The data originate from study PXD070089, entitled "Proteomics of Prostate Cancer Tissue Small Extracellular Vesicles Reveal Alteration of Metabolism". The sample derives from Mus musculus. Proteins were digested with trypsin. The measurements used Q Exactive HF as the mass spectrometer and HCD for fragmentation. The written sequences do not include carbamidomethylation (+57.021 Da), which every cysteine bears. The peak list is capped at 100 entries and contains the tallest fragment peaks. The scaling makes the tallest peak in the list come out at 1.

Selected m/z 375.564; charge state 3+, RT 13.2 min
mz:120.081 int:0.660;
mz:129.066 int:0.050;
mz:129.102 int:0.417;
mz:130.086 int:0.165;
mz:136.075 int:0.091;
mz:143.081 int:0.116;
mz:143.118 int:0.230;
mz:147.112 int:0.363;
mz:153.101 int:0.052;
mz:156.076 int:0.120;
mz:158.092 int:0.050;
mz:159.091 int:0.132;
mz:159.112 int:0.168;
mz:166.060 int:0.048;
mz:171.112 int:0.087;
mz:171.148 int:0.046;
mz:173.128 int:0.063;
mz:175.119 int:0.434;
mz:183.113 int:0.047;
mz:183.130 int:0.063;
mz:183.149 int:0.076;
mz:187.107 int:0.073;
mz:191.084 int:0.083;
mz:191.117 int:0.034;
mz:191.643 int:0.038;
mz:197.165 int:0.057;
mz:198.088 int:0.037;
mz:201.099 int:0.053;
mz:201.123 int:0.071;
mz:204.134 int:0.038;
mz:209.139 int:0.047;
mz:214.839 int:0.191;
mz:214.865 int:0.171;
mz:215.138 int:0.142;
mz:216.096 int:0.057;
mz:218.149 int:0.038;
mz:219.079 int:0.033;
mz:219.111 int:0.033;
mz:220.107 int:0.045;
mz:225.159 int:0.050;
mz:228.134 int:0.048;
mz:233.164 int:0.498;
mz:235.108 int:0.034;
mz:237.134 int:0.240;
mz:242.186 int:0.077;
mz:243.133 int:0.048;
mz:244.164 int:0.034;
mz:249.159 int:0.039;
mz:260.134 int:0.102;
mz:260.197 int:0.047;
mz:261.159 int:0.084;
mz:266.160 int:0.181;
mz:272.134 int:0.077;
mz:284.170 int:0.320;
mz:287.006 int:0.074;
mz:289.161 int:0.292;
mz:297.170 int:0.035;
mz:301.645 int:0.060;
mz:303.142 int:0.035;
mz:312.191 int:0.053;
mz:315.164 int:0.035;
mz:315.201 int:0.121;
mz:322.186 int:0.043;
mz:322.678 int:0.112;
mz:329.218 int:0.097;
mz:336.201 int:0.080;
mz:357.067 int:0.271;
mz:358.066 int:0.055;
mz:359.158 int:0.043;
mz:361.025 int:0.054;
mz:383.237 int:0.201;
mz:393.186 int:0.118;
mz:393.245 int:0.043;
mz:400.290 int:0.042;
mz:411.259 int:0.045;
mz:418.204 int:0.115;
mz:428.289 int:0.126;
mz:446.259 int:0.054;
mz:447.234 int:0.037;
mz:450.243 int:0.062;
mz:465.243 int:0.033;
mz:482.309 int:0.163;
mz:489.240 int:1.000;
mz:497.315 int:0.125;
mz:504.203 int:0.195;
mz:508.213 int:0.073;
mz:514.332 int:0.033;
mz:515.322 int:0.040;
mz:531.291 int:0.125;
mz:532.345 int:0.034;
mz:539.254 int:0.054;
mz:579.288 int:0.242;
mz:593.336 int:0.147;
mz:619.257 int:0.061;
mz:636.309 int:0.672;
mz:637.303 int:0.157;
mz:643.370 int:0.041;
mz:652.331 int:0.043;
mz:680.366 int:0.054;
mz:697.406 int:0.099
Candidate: KLSVSQVVHK (confidence 99%)
Elemental formula: C50H89N15O14; Explained intensity: 24%; Bonds covered: 8 of 9; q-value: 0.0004; Protein: Serine protease inhibitor A3K (Serpina3k, P07759); Organism: Mus musculus; Neutral mass: 1123.670 Da
Identified fragments: 129.10 y1-H2O; 130.09 y1-NH3; 147.11 y1; 225.16 b2-NH3; 242.19 b2; 249.16 b5-H2O++; 266.16 y2-H2O; 284.17 y2; 297.17 y5-NH3++; 312.19 b3-NH3; 322.19 b6++; 329.22 b3; 383.24 y3; 400.29 a4; 411.26 b4-NH3; 428.29 b4; 482.31 y4; 497.32 b5-H2O; 515.32 b5; 593.34 y5-NH3; 643.37 b6; 680.37 y6-NH3; 697.41 y6